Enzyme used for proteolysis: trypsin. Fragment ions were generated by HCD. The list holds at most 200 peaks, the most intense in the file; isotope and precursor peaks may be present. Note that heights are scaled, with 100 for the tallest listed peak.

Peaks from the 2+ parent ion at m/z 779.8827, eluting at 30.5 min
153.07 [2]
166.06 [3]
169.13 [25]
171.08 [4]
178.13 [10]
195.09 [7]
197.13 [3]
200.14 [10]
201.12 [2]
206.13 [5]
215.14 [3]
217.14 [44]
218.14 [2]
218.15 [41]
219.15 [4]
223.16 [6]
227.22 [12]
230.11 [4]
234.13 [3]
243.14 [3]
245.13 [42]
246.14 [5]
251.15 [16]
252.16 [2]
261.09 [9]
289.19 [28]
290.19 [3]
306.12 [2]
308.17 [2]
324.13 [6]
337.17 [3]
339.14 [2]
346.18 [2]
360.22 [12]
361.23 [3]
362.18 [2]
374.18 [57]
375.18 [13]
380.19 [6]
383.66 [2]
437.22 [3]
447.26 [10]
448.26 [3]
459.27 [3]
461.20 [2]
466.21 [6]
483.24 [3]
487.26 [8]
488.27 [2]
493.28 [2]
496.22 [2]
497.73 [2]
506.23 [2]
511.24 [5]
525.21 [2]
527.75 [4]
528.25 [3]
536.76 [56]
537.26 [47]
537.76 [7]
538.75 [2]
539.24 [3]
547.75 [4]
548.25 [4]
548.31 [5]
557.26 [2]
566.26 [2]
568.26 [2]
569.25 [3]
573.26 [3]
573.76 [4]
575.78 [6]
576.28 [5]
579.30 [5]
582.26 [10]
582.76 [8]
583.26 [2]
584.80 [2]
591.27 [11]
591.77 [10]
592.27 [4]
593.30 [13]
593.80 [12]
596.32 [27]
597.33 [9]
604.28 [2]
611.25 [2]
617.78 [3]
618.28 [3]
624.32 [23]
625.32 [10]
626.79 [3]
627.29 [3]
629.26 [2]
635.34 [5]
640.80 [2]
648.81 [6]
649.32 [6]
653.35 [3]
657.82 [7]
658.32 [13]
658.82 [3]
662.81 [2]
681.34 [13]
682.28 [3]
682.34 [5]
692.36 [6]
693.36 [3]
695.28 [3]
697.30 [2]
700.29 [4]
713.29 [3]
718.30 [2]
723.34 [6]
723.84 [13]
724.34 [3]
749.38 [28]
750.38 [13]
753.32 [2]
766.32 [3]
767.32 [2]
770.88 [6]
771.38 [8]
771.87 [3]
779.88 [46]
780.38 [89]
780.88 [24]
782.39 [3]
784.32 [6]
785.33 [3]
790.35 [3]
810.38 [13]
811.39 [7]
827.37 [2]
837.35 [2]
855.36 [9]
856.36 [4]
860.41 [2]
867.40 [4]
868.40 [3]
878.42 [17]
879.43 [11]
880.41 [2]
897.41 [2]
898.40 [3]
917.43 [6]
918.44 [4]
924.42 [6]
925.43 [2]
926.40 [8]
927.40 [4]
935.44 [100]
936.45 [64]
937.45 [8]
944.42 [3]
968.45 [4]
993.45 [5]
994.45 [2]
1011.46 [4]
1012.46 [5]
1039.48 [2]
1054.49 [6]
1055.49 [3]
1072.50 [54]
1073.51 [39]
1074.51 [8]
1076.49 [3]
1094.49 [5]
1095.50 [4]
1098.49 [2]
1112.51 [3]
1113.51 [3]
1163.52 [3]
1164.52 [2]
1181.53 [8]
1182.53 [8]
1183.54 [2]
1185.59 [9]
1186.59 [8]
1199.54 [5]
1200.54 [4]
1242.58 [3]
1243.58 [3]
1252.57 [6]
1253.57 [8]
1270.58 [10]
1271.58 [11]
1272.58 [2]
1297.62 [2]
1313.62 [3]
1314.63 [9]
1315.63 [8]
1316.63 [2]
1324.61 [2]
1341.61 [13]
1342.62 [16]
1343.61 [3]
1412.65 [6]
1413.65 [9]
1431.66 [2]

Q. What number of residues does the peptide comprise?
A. Residues: 16.

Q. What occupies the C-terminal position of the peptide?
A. Lysine (K).

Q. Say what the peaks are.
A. y2 +AK at 218.15, y3 +A at 289.19, y4 +A at 360.22, y5 +S at 447.26, y6 +T at 548.31, y7 +S at 635.34, y8 +G at 692.36, y9 +G at 749.38, y10 +E at 878.42, y11 +G at 935.44, y12 +H at 1072.50, y12^2 at 536.76, y13 +L at 1185.59, y13^2 at 593.30, y14 +E at 1314.63, y14^2 at 657.82, y15^2 +M at 723.34, b2 +LM at 245.13, b3 +E at 374.18, b4 +L at 487.26, b5 +H at 624.32, b6 +G at 681.34, b7 +E at 810.38, b8 +G at 867.40, b9 +G at 924.42, b10 +S at 1011.46, b10^2 at 506.23, b11 +T at 1112.51, b12 +S at 1199.54, b13 +A at 1270.58, b14 +A at 1341.61, b15 +A at 1412.65, y2-18 at 200.14, y2-17 at 201.12, y10-18 at 860.41, y11-18 at 917.43, y12-18 at 1054.49, y12-18^2 at 527.75, y14-18^2 at 648.81, b10-18 at 993.45, b11-18 at 1094.49, b11-18^2 at 547.75, b12-18 at 1181.53, b12-18^2 at 591.27, b13-18 at 1252.57, b13-18^2 at 626.79, a2 at 217.14, a3 at 346.18, a4 at 459.27, a5 at 596.32, a6 at 653.35, a7 at 782.39, a13 at 1242.58, a14 at 1313.62, precursor-18^2 at 770.88, precursor^2 at 779.88, HG internal at 195.09, EL-28 internal at 215.14, LH-28 internal at 223.16, SAA internal at 230.11, EL internal at 243.14, LH internal at 251.15, ME internal at 261.09, HGE-18 internal at 306.12, LHG internal at 308.17, HGE internal at 324.13, ELH-18 internal at 362.18, ELH internal at 380.19, ELHG internal at 437.22, MELH internal at 511.24, a2 13C at 218.14, y2 13C at 219.15, b2 13C at 246.14, LH internal 13C at 252.16, y3 13C at 290.19, y4 13C at 361.23, b3 13C at 375.18, y5 13C at 448.26, b4 13C at 488.27, y12-18^2 13C at 528.25, y12^2 13C at 537.26, y12^2 13C2 at 537.76, b11-18^2 13C at 548.25, b12-18^2 13C at 591.77, b12-18^2 13C2 at 592.27, y13^2 13C at 593.80, a5 13C at 597.33, b5 13C at 625.32, b13-18^2 13C at 627.29, y14-18^2 13C at 649.32, b6 13C at 682.34, y8 13C at 693.36, y9 13C at 750.38, precursor-18^2 13C at 771.38, b7 13C at 811.39, b8 13C at 868.40, y10 13C at 879.43, y11-18 13C at 918.44, b9 13C at 925.43, y11 13C at 936.45, y11 13C2 at 937.45, b10-18 13C at 994.45, b10 13C at 1012.46, y12-18 13C at 1055.49, y12 13C at 1073.51, y12 13C2 at 1074.51, b11-18 13C at 1095.50, b11 13C at 1113.51, b12-18 13C at 1182.53, b12-18 13C2 at 1183.54, y13 13C at 1186.59, b12 13C at 1200.54, a13 13C at 1243.58, b13-18 13C at 1253.57, b13 13C at 1271.58, b13 13C2 at 1272.58, y14 13C at 1315.63, y14 13C2 at 1316.63, b14 13C at 1342.62, b14 13C2 at 1343.61, b15 13C at 1413.65

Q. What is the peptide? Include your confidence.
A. LMELHGEGGSTSAAAK
Chance of being right: 0.99
Not ruled out: none found

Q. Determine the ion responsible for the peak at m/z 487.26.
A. mz=487.26; ion=b4; description=the first 4 residues (LMEL), charge 1+

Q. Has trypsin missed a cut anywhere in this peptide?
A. Zero.

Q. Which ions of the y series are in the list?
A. y2, y3, y4, y5, y6, y7, y8, y9, y10, y11, y12, y13, y14 and y15.

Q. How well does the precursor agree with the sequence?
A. Theoretical m/z = 779.8801, thus error = +3.3 ppm.